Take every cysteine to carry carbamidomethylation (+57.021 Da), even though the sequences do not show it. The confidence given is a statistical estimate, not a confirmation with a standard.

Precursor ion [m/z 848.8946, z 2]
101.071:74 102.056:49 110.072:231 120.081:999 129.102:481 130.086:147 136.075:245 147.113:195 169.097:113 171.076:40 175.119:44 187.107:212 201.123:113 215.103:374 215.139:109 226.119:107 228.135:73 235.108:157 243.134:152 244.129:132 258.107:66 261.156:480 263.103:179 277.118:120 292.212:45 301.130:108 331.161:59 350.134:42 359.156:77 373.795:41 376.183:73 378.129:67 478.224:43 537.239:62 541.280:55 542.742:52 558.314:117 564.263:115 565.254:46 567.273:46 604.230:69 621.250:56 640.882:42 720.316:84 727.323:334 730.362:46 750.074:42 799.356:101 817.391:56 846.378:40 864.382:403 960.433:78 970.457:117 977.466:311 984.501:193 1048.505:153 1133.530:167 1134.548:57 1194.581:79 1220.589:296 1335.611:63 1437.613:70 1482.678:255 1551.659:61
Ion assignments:
  147.11 y_1 +K
  261.16 y_2 +N
  376.18 y_3 +D
  564.26 y_5 +ST
  727.32 y_6 +Y
  864.38 y_7 +H
  977.47 y_8 +I
  1220.59 y_11 +SGV
  1335.61 y_12 +D
  1482.68 y_13 +F
  799.36 y_14^2 +D
  215.10 b_2 +VD
  621.25 b_6
  720.32 b_7 +V
  970.46 b_9 +IH
  1133.53 b_10 +Y
  567.27 b_10^2
  129.10 y_1-18
  130.09 y_1-17
  244.13 y_2-17
  359.16 y_3-17
  846.38 y_7-18
  960.43 y_8-17
  187.11 a_2
  235.11 internal-DF-28
  263.10 internal-DF
  301.13 internal-HY
  350.13 internal-FDS
  378.13 internal-DFD
  110.07 immonium H
  120.08 immonium F
  136.08 immonium Y
ID: VDFDSGVIHYSTDNK, near certain, 99%
Elemental formula: C74H109N19O27
Calculated monoisotopic mass: 1695.7740 Da
Explained intensity: 73%
Bond coverage: 12 of 14
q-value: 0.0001
Neutral mass: 1695.775 Da
Residues whose order the peaks leave open: S5-G6, S11-T12

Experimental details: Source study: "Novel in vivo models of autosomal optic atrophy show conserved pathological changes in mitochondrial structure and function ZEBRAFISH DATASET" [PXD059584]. The biological material was derived from Danio rerio. Experimental condition: material: larval heads. Peptides were produced with trypsin as the protease. The measurements were made on Q Exactive. Charge deconvolution was applied to those fragments whose charge was readable.